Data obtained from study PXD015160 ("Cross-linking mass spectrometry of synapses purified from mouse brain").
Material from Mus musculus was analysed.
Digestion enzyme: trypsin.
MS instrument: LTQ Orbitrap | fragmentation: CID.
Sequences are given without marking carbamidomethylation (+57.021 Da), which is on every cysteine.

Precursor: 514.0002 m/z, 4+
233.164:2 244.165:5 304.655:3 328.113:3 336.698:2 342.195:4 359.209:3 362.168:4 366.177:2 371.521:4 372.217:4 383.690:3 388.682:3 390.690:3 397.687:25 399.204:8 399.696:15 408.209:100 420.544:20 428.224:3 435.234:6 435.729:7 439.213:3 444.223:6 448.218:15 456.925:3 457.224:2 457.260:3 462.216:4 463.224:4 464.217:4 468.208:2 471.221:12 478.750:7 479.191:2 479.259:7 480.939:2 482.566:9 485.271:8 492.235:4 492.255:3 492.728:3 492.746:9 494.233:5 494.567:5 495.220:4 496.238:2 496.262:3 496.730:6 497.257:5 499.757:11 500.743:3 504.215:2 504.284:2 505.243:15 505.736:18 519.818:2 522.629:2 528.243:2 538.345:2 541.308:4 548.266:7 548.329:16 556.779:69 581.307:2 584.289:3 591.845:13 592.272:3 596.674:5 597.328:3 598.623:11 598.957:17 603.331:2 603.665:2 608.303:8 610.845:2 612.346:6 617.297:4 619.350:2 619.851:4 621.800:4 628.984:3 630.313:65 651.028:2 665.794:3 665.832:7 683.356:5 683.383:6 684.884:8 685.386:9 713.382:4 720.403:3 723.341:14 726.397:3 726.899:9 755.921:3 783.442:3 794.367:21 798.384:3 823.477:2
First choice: DHLLEDAFNQIM[+15.9949]GYSRK (confident)
PTMs: oxidation on M12
Elemental formula: C89H137N25O29S
Precursor mass error: -0.9 ppm
Intensity explained: 38%
Source protein: E3 ubiquitin-protein ligase HECW2 (Hecw2, Q6I6G8)
Protein's organism: Mus musculus
Neutral mass: 2051.972 Da
Fragment matches:
ion	m/z
b5 2+	304.655
b6 2+	362.168
b3	366.177
y9 3+	371.521
b7-H2O 2+	388.682
b7 2+	397.687
y10 3+	420.544
y7 2+	435.729
y11 3+	444.223
b8-H2O 2+	462.216
b8 2+	471.221
b4	479.259
y12 3+	482.566
y8 2+	499.757
b9 2+	528.243
y9-NH3 2+	548.266
y9 2+	556.779
b10 2+	592.272
b5	608.303
y10-NH3 2+	621.800
y10 2+	630.313
y11 2+	665.832
b7	794.367
Apparently also in the isolation window: RGDVLAAWSGIRPLVTDPK, 4+, precursor 513.54. Ions: y2 244.165, b4 428.224, b5 541.308, b6 612.346, b7 683.383